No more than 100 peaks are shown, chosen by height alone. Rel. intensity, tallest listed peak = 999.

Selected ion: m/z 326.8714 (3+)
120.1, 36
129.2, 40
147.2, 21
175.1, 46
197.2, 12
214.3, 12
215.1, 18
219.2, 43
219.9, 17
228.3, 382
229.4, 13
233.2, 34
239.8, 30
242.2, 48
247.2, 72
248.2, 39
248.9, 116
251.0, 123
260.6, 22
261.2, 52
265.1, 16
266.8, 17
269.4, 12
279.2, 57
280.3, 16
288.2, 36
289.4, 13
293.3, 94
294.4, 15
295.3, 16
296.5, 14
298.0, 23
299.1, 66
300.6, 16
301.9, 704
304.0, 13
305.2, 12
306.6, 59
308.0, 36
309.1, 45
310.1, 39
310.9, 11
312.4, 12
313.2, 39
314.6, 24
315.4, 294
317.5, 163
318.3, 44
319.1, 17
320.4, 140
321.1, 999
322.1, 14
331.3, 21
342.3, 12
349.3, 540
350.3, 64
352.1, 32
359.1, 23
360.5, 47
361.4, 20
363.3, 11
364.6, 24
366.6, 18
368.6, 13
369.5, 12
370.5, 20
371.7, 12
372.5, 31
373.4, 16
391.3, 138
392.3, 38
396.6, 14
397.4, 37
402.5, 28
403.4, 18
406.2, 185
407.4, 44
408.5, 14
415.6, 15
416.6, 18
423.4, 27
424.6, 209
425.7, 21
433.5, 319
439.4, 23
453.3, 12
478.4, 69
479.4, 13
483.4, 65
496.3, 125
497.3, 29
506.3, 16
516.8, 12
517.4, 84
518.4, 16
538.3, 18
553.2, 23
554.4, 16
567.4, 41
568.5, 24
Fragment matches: 147.2 [y1 +K], 349.3 [y3 +TT], 496.3 [y4 +F], 248.9 [y4++], 433.5 [y7++ +KQI], 483.4 [b4], 321.1 [parent-H2O+++], 120.1 [imm. F], 350.3 [y3 isotope], 497.3 [y4 isotope]
Best hit: IKQIFTTK
Estimated confidence: 0.99
Also possible: n/a
PTMs: none; Molecular formula: C46H79N11O12; Theoretical neutral mass: 977.5910 Da; Intensity explained: 34%; Measured neutral mass: 977.592 Da; Order taken from the database: K2-I4

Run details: Organisms in this study: Bathymodiolus thermophilus and Bathymodiolus azoricus. Recorded for this sample: material: gill tissue. Protein digestion was performed with trypsin. Fragment m/z values are accurate only to about 0.5.